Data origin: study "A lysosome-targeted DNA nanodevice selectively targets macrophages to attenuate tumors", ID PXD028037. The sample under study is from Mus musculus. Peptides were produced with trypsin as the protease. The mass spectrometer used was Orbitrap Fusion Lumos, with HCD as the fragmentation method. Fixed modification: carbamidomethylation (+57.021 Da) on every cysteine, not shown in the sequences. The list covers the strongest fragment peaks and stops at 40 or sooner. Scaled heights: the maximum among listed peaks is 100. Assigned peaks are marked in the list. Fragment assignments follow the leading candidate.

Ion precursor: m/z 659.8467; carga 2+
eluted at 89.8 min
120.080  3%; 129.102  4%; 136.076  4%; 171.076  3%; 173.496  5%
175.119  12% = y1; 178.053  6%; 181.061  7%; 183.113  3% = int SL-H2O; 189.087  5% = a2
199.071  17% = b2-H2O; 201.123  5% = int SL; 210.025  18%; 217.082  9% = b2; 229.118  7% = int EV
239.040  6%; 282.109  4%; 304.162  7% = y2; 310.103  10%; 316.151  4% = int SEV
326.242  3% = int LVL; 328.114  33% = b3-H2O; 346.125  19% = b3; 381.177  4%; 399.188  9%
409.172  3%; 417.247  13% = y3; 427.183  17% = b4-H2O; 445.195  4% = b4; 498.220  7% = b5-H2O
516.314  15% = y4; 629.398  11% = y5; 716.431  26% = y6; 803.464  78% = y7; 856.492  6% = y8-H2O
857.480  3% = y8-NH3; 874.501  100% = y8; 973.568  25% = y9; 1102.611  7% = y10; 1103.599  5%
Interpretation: ESEVASSLVLER, 99%
Error: +0.9 ppm
Explained intensity: 83%
Cleavages seen: 10 of 11
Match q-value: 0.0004